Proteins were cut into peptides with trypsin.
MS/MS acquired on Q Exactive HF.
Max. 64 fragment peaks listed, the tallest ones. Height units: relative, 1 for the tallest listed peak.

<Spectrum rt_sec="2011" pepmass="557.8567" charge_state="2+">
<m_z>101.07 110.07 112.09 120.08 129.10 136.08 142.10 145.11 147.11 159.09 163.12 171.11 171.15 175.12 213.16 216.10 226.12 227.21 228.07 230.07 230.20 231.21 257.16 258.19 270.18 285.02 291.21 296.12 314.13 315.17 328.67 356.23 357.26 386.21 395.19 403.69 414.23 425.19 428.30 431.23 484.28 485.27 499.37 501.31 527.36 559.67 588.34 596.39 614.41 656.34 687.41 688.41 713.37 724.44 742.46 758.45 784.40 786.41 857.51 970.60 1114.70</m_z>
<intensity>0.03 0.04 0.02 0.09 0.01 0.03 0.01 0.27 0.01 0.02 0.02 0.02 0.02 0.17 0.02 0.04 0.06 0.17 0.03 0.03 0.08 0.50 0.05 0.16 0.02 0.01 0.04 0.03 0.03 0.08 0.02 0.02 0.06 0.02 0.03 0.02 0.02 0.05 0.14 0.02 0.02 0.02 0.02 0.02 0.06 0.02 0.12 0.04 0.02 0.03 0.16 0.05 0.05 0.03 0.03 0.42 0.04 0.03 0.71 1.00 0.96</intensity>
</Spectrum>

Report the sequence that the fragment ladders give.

The precursor is at m/z 557.8567, its charge is 2+, and its neutral mass is 1113.699 Da.

y ladder from the C-terminus, baseline water + proton = 19.018:
y1 175.12: +156.10 = R
y? 501.31: +326.19 = a stretch that the mass alone does not identify
y? 588.34: +87.03 = S
y? 687.41: +99.07 = V
y? 758.45: +71.04 = A
y? 857.51: +99.06 = V
Step from the last y ion to MH+: 257.20 = L/I with the terminal +144.10

The b series is read from the N-terminus and starts from a proton (1.007):
b1 258.19: +257.18 = L/I with the terminal +144.10
b2 357.26: +99.07 = V
b3 428.30: +71.04 = A
b4 527.36: +99.06 = V
b5 614.41: +87.05 = S
b6 742.46: +128.05 = Q
Step from the last b ion to MH+ less water: 354.24 = a stretch that the mass alone does not identify

Between the cleavages of b 742.46 and y 175.12, by the precursor mass: 198.13 = maybe V + V

From these steps alone: [iTRAQ4plex]-LVAVSQ[gap 198.13]R. Any L could be I.

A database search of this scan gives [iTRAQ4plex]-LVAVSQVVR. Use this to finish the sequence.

VV weighs 198.137, for the gap of 198.13.
Total: 1113.699 Da calculated, 1113.699 Da from the precursor.

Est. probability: 0.99
Interpreted peaks: {"175.12": "y1 +R", "501.31": "y4 +QVV", "588.34": "y5 +S", "687.41": "y6 +V", "758.45": "y7 +A", "857.51": "y8 +V", "258.19": "b1 +[iTRAQ4plex]-L", "357.26": "b2 +V", "428.30": "b3 +A", "527.36": "b4 +V", "614.41": "b5 +S", "742.46": "b6 +Q", "257.16": "y2-17", "356.23": "y3-17", "484.28": "y4-17", "596.39": "b5-18", "724.44": "b6-18", "230.20": "a1", "499.37": "a4", "1114.70": "parent", "270.18": "VAV internal", "315.17": "VSQ internal", "414.23": "VSQV internal", "101.07": "immonium Q", "112.09": "immonium R-17", "145.11": "intact tag"}